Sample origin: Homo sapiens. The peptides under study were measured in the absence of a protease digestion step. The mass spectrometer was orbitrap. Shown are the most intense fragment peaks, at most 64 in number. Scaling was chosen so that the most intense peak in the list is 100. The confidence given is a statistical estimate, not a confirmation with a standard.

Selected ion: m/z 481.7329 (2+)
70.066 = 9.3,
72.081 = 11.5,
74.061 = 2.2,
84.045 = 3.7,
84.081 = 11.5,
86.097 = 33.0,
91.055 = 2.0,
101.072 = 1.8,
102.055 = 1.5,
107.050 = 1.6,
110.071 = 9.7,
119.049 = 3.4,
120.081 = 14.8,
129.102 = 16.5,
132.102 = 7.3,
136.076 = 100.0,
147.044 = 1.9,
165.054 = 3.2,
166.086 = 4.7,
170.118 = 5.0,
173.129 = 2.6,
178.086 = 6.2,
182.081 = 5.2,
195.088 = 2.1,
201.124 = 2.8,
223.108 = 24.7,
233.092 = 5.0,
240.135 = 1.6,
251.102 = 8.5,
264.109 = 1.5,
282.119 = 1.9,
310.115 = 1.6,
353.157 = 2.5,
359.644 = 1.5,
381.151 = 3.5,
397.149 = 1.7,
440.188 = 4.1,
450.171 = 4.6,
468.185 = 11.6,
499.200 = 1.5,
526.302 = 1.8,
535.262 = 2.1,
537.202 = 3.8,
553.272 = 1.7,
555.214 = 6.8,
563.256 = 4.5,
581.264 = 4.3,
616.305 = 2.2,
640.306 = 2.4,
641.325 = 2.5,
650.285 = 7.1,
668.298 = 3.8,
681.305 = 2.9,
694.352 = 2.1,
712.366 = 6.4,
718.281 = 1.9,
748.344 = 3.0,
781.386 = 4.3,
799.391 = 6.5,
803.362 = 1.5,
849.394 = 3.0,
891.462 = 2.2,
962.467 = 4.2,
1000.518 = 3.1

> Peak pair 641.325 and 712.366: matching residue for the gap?
The gap is 71.041, which matches alanine (A), residue mass 71.037.

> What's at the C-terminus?
The residue is leucine or isoleucine (L/I).

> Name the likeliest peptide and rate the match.
YSADGHSIL
Reliability: confident, 99%

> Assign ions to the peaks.
86.10 Imm-L/I, 110.07 Imm-H, 132.10 y1+, 136.08 Imm-Y, 173.13 internal SI-CO, 195.09 internal GH, 201.12 internal SI, 223.11 a2+, 233.09 b2-H2O+, 251.10 b2+, 264.11 internal GHS-H2O, 282.12 internal GHS, 310.12 internal DGH, 359.64 b7++, 381.15 internal ADGH, 397.15 internal DGHS, 526.30 y5+, 641.33 y6+, 694.35 y7-H2O+, 712.37 y7+, 718.28 b7+, 781.39 y8-H2O+, 799.39 y8+

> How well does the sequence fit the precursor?
theoretical_mz=481.7325; error=+0.8 ppm.